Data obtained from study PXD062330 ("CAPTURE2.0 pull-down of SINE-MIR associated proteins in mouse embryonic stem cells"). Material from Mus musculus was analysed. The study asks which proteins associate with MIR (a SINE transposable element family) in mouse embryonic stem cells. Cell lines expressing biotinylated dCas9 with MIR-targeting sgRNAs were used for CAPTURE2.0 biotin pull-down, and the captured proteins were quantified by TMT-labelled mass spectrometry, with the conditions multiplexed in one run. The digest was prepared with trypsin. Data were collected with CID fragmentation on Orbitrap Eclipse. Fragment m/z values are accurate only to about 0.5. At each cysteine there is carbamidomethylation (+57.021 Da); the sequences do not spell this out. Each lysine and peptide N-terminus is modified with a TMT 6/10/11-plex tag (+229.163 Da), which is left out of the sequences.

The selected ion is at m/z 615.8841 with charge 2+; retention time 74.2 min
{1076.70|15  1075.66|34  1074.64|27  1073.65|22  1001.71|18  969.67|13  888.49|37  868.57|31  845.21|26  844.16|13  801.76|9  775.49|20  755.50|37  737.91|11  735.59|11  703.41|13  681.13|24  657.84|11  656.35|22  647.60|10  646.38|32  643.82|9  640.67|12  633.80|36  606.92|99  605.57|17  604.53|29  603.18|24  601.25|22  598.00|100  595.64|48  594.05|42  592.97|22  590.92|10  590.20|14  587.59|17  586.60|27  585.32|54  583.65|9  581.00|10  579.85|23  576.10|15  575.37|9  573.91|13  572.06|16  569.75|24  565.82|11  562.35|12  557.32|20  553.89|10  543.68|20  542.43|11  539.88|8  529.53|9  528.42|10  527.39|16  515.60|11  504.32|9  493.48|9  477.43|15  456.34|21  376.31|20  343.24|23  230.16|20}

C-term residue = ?
Arginine, i.e. R.

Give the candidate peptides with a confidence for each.
LLEAVLTSR 0.99

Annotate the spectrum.
- precursor-H2O^2, 606.92
- b3, 585.32
- y8, 888.49
- b5, 755.50
- y6, 646.38
- b6, 868.57
- b1, 343.24
- b4, 656.35
- b2, 456.34
- y7, 775.49
- a3 or y5-H2O, 557.32
- b7, 969.67
- y5, 575.37

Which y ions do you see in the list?
y5, y6, y7 and y8.

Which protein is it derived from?
Nucleolar complex protein 4 homolog (Noc4l, Q8BHY2), residues 17 to 25.